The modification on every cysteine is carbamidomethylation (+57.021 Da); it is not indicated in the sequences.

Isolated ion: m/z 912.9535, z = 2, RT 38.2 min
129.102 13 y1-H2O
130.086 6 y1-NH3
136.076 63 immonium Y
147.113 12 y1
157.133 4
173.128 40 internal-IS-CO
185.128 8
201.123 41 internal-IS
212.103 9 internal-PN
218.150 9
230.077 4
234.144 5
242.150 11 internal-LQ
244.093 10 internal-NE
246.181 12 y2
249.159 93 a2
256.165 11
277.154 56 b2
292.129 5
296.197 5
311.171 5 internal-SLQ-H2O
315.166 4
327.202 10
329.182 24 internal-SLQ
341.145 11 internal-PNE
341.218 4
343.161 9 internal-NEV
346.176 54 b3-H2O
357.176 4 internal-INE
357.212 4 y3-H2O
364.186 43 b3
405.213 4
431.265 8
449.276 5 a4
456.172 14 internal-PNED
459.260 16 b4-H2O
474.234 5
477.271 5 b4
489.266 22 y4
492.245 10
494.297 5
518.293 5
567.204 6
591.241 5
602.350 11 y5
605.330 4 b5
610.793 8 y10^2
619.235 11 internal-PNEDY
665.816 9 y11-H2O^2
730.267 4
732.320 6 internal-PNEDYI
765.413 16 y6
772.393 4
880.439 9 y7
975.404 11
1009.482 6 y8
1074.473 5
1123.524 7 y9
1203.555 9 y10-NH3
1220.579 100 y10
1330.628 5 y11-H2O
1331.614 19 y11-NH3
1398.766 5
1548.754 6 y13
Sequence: YISLQPNEDYINEVK
Est. probability: 99%
Molecular formula: C82H125N19O28
Calculated mass: 1823.8941 Da
Bond coverage: 12 of 14
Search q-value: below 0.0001
From protein: Exported protein, putative phage protein (VSAL_I1922, B6EGM7)
Taxon: Aliivibrio salmonicida
Precursor neutral mass: 1823.892 Da

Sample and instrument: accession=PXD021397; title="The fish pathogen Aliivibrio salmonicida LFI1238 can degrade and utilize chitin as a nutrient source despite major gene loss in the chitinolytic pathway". The sample originates from Aliivibrio salmonicida LFI1238. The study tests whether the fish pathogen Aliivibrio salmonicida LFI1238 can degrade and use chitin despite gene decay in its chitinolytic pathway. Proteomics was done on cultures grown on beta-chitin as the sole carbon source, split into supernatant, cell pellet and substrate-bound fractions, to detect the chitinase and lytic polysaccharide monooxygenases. Experimental condition: strain: LFI1238; medium: minimal medium with 1% beta-chitin as sole carbon source; time: mid-exponential phase. Enzyme: trypsin. Tandem mass spectra were obtained on Q Exactive by means of HCD fragmentation.